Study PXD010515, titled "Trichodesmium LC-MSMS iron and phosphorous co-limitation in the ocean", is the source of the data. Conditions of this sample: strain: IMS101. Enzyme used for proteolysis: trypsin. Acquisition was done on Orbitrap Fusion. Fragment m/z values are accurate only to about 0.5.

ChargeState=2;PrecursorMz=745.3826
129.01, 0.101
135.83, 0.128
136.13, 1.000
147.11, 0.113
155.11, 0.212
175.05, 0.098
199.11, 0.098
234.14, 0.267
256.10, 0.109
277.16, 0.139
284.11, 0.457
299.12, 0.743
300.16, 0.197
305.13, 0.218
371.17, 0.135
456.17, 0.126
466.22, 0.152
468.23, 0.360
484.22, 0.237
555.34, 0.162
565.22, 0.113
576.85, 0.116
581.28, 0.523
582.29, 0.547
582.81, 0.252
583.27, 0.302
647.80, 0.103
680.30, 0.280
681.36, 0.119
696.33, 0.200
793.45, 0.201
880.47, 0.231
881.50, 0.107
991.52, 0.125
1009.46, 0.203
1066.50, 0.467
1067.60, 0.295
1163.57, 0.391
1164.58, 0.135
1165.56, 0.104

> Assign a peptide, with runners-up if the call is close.
YYPGESLVLYASK (0.99)

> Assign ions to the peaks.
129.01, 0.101 [y1-H2O]
135.83, 0.128 [?]
136.13, 1.000 [?]
147.11, 0.113 [y1]
155.11, 0.212 [?]
175.05, 0.098 [?]
199.11, 0.098 [?]
234.14, 0.267 [y2]
256.10, 0.109 [?]
277.16, 0.139 [?]
284.11, 0.457 [?]
299.12, 0.743 [a2]
300.16, 0.197 [?]
305.13, 0.218 [y3]
371.17, 0.135 [?]
456.17, 0.126 [?]
466.22, 0.152 [?]
468.23, 0.360 [y4]
484.22, 0.237 [?]
555.34, 0.162 [?]
565.22, 0.113 [?]
576.85, 0.116 [?]
581.28, 0.523 [y5]
582.29, 0.547 [y11++]
582.81, 0.252 [?]
583.27, 0.302 [?]
647.80, 0.103 [?]
680.30, 0.280 [y6]
681.36, 0.119 [y6 iso1]
696.33, 0.200 [?]
793.45, 0.201 [y7]
880.47, 0.231 [y8]
881.50, 0.107 [y8 iso1]
991.52, 0.125 [y9-H2O]
1009.46, 0.203 [y9]
1066.50, 0.467 [y10]
1067.60, 0.295 [y10 iso1]
1163.57, 0.391 [y11]
1164.58, 0.135 [y11 iso1]
1165.56, 0.104 [?]

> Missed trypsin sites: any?
None present.

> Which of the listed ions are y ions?
y1, y2, y3, y4, y5, y6, y7, y8, y9, y10 and y11.